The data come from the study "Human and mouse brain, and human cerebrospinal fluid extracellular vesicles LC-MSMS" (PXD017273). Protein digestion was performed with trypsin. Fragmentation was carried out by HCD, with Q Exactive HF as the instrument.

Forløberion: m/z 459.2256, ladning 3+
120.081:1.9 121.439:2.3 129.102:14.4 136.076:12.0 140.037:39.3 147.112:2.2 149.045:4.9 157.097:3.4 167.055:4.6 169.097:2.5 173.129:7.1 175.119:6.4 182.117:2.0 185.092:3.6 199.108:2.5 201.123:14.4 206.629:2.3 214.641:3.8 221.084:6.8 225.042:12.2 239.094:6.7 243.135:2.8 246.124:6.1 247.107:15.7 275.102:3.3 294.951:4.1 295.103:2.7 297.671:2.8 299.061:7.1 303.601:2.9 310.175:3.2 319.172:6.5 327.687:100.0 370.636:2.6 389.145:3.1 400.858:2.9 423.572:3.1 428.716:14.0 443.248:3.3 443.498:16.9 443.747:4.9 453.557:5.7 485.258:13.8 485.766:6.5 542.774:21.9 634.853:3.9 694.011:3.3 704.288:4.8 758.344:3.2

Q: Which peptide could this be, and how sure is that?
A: QYDISDPQ[Deamidated]RPR
How sure: 0.95
Not ruled out: none in contention

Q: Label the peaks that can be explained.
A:
* 327.687 = y5++
* 542.774 = y9++
* 201.123 = int IS
* 428.716 = y7++
* 485.258 = y8++
* 136.076 = imm Y
* 173.129 = int IS-CO
* 319.172 = y5-NH3++
* 175.119 = y1
* 704.288 = b6-H2O
* 214.641 = y3++
* 275.102 = b2-NH3
* 389.145 = b3-H2O